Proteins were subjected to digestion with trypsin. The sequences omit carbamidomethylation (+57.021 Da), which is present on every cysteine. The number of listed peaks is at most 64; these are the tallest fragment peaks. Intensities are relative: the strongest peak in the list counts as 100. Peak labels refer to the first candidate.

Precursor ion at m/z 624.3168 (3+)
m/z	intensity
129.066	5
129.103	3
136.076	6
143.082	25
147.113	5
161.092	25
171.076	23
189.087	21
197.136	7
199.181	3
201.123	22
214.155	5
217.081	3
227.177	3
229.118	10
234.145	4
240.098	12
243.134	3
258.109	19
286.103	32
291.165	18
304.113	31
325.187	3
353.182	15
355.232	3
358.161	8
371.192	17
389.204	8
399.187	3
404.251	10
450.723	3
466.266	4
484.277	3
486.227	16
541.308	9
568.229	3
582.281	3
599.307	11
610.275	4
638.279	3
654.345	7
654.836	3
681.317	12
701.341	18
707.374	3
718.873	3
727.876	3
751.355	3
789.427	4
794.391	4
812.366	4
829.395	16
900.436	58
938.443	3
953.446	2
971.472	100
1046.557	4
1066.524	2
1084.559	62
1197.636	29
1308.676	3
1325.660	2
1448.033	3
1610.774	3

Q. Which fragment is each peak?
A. {"y1": 147.113, "y2": 234.145, "y3": 291.165, "y4": 404.251, "y5": 541.308, "y6": 701.341, "y7": 829.395, "y8": 900.436, "y8 2+": 450.723, "y9": 971.472, "y10": 1084.559, "y11": 1197.636, "y13 2+": 727.876, "b2": 189.087, "b3": 304.113, "y1-H2O": 129.103, "y7-NH3": 812.366, "y12-NH3": 1308.676, "y12-H2O 2+": 654.345, "y12-NH3 2+": 654.836, "y13-H2O 2+": 718.873, "b2-H2O": 171.076, "b3-H2O": 286.103, "b4-H2O": 399.187, "a2": 161.092, "internal-AA": 143.082, "internal-LL-CO": 199.181, "internal-DI-CO": 201.123, "internal-TD": 217.081, "internal-LL": 227.177, "internal-DI": 229.118, "internal-EQ-H2O": 240.098, "internal-IE": 243.134, "internal-EQ": 258.109, "internal-IEQ-H2O": 353.182, "internal-QLL": 355.232, "internal-DIE": 358.161, "internal-IEQ": 371.192, "internal-IEQL": 484.277}

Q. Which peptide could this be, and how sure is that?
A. STDIEQLLAAQCHIGSK 99%

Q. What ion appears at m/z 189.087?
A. That peak, m/z 189.087, is b2: the first 2 residues (ST), charge 1+.

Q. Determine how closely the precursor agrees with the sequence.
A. Computed m/z 624.3158, giving +1.7 ppm error.